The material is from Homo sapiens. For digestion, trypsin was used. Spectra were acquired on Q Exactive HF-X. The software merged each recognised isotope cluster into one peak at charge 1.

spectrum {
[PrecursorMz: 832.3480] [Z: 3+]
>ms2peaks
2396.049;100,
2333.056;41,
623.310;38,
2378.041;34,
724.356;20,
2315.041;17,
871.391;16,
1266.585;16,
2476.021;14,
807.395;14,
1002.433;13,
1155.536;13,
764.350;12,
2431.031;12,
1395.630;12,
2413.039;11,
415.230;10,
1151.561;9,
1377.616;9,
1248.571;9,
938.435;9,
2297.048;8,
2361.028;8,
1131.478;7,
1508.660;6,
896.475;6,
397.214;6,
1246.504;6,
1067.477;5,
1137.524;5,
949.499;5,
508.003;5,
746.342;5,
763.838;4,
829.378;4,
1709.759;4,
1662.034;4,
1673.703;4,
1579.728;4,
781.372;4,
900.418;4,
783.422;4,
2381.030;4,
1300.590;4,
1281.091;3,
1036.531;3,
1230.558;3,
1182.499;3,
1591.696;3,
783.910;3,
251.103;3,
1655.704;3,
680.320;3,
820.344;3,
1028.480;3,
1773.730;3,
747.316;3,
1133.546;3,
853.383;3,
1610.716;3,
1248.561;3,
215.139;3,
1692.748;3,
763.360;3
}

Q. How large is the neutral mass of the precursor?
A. 2494.022 Da, found by subtracting 1.00728 from the m/z and multiplying the difference by 3.

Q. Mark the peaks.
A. [(397.214, "y(3)"), (623.310, "y(5)"), (724.356, "y(6)"), (871.391, "y(7)"), (1002.433, "y(8)"), (1131.478, "y(9)"), (1246.504, "y(10)"), (764.350, "b(6)"), (896.475, "b(7)"), (807.395, "y(7)-CH4SO"), (853.383, "y(7)-H2O"), (938.435, "y(8)-CH4SO"), (1067.477, "y(9)-CH4SO"), (1182.499, "y(10)-CH4SO"), (746.342, "b(6)-H2O"), (949.499, "b(8)-H2O"), (1036.531, "b(9)-H3PO4"), (1151.561, "b(10)-H3PO4"), (1266.585, "b(11)-H3PO4"), (1395.630, "b(12)-H3PO4"), (763.838, "b(13)-H3PO4^2"), (1673.703, "b(14)-H3PO4"), (215.139, "a(2)")]

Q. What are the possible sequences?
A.
1. ELDR(+6.02)EDK(+4.03)AS(+79.97)DDEMM(+15.99)TPESER(+6.02): confident

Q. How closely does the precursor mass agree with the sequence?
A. Calc. m/z 832.3479, error +0.2 ppm.